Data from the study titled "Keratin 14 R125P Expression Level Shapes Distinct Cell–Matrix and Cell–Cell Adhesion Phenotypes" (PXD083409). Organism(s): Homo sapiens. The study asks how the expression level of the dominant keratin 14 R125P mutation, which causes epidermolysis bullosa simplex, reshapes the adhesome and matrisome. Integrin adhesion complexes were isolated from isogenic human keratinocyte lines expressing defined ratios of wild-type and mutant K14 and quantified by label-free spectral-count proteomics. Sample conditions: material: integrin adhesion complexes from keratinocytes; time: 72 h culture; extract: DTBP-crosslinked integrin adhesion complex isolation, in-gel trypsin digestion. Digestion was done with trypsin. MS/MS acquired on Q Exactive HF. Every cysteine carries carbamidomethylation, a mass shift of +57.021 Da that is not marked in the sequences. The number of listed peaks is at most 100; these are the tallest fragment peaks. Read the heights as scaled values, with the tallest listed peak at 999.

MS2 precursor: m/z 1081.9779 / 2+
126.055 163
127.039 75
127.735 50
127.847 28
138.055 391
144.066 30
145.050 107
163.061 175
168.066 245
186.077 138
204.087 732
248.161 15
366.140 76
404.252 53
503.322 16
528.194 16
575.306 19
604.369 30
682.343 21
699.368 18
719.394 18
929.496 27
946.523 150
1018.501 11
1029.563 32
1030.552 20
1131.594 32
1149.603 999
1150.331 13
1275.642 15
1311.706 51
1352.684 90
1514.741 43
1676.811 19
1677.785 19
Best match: LN(HexNAc2Hex5)DTVGVTK
Conf.: 90%
Also possible: n/a
Formula: C86H147N13O50; Calculated monoisotopic mass: 2161.9360 Da; Precursor error: +2.4 ppm; Protein: Laminin subunit alpha-3 (LAMA3, Q16787); Residues: 2750-2758; Organism: Homo sapiens; Observed mass: 2161.941 Da
Peak assignments: 248.161 is y2 | 404.252 is y4 | 503.322 is y5 | 604.369 is y6 | 719.394 is y7 | 699.368 is b7 | 682.343 is b7-NH3 | 138.055 is oxonium HexNAc fragment | 144.066 is oxonium HexNAc fragment | 168.066 is oxonium HexNAc-2H2O | 186.077 is oxonium HexNAc-H2O | 204.087 is oxonium HexNAc | 366.140 is oxonium HexHexNAc | 528.194 is oxonium Hex2HexNAc | 575.306 is Y1++ | 946.523 is Y0 | 1149.603 is Y1 | 1352.684 is Y2 | 1514.741 is Y3